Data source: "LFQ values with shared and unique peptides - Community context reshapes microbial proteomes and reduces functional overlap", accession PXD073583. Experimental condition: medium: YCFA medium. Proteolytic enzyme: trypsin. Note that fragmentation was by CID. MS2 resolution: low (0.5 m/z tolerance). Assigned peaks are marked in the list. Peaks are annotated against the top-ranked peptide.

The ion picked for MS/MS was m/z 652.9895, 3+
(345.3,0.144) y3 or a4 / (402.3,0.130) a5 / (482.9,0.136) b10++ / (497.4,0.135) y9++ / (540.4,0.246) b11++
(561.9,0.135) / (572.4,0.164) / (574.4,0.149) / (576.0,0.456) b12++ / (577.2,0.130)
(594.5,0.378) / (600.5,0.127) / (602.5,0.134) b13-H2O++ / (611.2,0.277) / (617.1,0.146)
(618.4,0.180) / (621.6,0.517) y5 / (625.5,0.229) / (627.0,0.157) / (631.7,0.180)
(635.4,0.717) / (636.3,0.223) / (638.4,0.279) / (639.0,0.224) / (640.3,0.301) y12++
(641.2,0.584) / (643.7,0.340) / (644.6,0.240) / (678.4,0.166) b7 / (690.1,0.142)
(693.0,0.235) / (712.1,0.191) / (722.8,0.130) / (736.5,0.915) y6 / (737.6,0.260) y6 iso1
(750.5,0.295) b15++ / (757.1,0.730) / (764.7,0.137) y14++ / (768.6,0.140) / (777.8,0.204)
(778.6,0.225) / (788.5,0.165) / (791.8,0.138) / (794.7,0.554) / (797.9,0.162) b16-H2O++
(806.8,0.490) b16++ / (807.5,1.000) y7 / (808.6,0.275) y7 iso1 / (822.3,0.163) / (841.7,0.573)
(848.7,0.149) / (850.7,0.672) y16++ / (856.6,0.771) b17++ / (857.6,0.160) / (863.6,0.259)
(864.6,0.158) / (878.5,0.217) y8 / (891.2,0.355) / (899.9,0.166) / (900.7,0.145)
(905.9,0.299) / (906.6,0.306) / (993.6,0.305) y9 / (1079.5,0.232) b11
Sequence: SAVN[+0.9840]GFTNATDAADYLVVK, probable
PTMs: deamidation on N4
Precursor mass error: -0.5 ppm
Intensity explained: 44%
Cleavages seen: 11 of 18
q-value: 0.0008
Protein: Argininosuccinate lyase (argH, A0A1M5PM04)
Protein positions: 359-377
Protein's organism: Butyrivibrio fibrisolvens
Precursor neutral mass: 1955.947 Da
Residues the ladder does not order: S1-V3, N4-G5, F6-T7, N8-T10, V18-K19